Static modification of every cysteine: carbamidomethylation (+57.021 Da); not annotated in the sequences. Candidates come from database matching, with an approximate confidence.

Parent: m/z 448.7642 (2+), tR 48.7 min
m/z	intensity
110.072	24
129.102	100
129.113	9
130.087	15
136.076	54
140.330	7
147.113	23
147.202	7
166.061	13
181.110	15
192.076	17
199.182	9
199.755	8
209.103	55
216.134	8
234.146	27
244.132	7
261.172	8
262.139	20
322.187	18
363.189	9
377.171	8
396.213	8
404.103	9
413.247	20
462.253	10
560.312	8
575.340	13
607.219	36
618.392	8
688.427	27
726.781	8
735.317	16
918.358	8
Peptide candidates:
* AHLLVESK - 0.99
Mods: none | Formula: C40H69N11O12 | Theoretical neutral mass: 895.5127 Da | Share of listed intensity explained: 58% | Neutral mass: 895.514 Da | Order not shown by the fragments: none
Ions assigned: 129.102 y1-H2O; 209.103 b2; 234.146 y2; 688.427 y6; 110.072 imm. H; 147.113 y1; 413.247 y7(2+); 322.187 b3; 181.110 a2; 130.087 y1-NH3; 575.340 y5; 462.253 y4; 363.189 y3; 216.134 y2-H2O

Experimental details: Material from Homo sapiens was analysed. Protein digestion was performed with trypsin. MS2 spectra: HCD, acquired on Orbitrap Exploris 480.